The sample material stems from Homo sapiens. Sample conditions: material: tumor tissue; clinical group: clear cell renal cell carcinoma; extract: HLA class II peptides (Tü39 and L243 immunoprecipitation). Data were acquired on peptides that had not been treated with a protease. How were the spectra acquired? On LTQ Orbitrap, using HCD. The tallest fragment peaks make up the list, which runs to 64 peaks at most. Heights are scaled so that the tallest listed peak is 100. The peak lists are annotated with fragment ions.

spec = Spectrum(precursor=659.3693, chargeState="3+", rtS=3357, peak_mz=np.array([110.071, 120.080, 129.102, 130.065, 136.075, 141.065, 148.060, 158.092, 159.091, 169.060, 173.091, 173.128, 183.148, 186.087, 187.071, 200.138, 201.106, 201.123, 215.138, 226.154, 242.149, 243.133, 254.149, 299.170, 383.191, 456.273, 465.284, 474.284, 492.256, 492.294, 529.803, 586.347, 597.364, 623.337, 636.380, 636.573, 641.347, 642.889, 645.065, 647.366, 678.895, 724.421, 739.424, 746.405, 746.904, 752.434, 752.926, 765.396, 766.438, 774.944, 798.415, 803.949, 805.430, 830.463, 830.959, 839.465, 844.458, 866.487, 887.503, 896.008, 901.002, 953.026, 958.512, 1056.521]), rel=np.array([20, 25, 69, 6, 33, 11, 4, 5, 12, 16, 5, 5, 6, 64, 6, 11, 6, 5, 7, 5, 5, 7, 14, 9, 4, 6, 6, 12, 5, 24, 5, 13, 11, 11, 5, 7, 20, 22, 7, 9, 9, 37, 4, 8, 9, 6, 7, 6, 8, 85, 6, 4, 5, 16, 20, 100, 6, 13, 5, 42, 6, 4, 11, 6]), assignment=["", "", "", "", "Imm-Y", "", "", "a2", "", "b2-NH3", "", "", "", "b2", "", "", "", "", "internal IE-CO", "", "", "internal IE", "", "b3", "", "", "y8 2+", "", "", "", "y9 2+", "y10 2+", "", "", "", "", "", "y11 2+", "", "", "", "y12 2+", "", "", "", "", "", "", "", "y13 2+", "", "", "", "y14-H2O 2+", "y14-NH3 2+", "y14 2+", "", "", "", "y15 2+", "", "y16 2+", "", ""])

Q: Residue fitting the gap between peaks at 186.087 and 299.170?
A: Gap of 113.083 observed, consistent with residue mass 113.084 for leucine or isoleucine (L/I).

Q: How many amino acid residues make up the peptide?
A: It contains 17 residues.

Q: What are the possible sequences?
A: ANIETYLLEKSRAIRQA, 0.99

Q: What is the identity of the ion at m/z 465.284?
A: mz=465.284; ion=y8 2+; description=the last 8 residues (KSRAIRQA), charge 2+

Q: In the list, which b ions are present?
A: b2 and b3.

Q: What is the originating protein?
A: Myosin-11 (MYH11, P35749), residues 259 to 275 (not unique: other genes encoding it, 2).

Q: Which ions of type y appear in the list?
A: y8, y9, y10, y11, y12, y13, y14, y15 and y16.